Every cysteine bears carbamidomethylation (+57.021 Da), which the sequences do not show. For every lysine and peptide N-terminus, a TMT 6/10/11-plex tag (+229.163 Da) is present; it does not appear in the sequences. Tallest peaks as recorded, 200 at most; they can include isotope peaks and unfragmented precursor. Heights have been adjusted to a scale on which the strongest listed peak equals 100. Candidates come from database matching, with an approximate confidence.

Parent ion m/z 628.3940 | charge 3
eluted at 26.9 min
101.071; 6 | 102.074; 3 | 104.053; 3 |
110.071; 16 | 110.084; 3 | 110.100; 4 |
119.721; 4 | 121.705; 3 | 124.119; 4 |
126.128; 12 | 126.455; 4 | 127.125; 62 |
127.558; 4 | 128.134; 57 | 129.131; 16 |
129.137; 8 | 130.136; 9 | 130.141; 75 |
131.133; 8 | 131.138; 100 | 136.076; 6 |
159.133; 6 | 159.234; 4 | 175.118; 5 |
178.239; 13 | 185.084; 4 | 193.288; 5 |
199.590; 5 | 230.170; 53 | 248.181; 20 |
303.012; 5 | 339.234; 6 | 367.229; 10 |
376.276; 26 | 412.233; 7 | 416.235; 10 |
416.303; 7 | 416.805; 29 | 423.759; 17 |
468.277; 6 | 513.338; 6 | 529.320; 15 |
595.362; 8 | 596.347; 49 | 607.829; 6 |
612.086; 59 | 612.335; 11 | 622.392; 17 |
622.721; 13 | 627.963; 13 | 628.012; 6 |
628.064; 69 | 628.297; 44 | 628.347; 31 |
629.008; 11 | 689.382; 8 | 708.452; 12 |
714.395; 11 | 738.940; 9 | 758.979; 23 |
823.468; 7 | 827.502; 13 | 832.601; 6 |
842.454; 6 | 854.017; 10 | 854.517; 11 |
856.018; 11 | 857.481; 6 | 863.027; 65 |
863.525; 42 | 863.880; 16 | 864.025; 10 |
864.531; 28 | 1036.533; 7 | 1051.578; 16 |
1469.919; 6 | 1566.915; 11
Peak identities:
| m/z | ion |
|---|---|
| 101.071 | immonium Q |
| 110.071 | immonium H |
| 126.128 | tag reporter |
| 127.125 | tag reporter |
| 128.134 | tag reporter |
| 129.131 | tag reporter |
| 129.137 | tag reporter |
| 130.136 | tag reporter |
| 130.141 | tag reporter |
| 131.133 | tag reporter |
| 131.138 | tag reporter |
| 230.170 | cleaved tag |
| 339.234 | a1 |
| 367.229 | b1 |
| 376.276 | y1 |
| 412.233 | b5^2 |
| 416.805 | y3^2 |
| 468.277 | b2 |
| 622.392 | precursor-18^3 |
| 622.721 | precursor-18^3 13C |
| 708.452 | y8^2 |
| 758.979 | y9^2 |
| 823.468 | b5 |
| 832.601 | y3 |
| 1051.578 | b7 |
First choice: HTLNQIDKVK, 0.98
PTMs: only the fixed ones; Precursor mass error: -0.4 ppm; Matched intensity: 45%; Cleavages seen: 5 of 9; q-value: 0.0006; From protein: Alpha-2-HS-glycoprotein (AHSG, A0ABI7YYG7); Observed mass: 1882.160 Da; Order taken from the database: L3-Q5, I6-D7, K8-V9

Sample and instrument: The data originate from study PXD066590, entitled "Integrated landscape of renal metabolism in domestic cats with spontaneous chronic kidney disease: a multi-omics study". Taxonomy: Felis catus. Conditions of this sample: material: kidney medulla. Digestion of the proteins employed trypsin. Spectra were acquired on Orbitrap Fusion Lumos.